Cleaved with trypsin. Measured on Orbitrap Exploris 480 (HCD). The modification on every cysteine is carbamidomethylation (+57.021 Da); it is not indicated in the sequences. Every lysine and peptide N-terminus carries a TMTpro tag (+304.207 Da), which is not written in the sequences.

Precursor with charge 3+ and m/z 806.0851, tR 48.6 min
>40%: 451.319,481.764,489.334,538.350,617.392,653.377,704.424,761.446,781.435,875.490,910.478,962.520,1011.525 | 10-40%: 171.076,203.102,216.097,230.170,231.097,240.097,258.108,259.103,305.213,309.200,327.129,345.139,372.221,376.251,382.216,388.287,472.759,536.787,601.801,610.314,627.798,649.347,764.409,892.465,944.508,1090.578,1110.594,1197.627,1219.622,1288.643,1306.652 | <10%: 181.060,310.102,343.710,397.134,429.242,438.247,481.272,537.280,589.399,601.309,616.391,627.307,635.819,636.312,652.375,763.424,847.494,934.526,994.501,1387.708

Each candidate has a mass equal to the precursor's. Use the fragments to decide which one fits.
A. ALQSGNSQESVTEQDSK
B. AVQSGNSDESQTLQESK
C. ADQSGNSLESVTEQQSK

Option: A; peptide: ALQSGNSQESVTEQDSK.

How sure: 0.99
Labelled peaks: y1 at 451.319; y2 at 538.350; y3 at 653.377; y4 at 781.435; y5 at 910.478; y6 at 1011.525; y7 at 1110.594; y8 at 1197.627; b1 at 376.251; b2 at 489.334; b3 at 617.392; b4 at 704.424; b5 at 761.446; b6 at 875.490; b7 at 962.520; b8 at 1090.578; b9 at 1219.622; b10 at 1306.652; y4-H2O at 763.424; y4-NH3 at 764.409; y4-H2O(2+) at 382.216; y5-H2O at 892.465; y6-NH3 at 994.501; b7-H2O at 944.508; b10-H2O at 1288.643; b11-H2O at 1387.708; a3 at 589.399; a6 at 847.494; a7 at 934.526; TE-CO internal at 203.102; QS internal at 216.097; TE internal at 231.097; QE-H2O internal at 240.097; QE internal at 258.108; SGN internal at 259.103; SQE-H2O internal at 327.129; SQE internal at 345.139; whole tag at 305.213